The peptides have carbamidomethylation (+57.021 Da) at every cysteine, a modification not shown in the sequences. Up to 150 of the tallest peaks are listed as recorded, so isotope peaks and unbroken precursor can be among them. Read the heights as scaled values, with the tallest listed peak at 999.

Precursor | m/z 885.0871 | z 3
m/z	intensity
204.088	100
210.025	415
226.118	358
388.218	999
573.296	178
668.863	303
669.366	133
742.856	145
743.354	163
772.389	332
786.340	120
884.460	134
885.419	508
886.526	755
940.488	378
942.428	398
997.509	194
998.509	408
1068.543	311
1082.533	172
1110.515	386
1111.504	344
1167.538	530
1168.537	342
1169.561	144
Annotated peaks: none made
First choice: unassigned
Measured neutral mass: 2652.239 Da

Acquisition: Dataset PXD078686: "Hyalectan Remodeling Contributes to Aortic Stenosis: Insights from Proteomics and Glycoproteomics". The sample under study is from Homo sapiens. Sample conditions: material: aortic valve leaflet; extract: 4 M guanidine hydrochloride extract (core matrisome), deglycosylated. The protease used was trypsin. Precursors were fragmented using HCD; instrument: Q Exactive HF.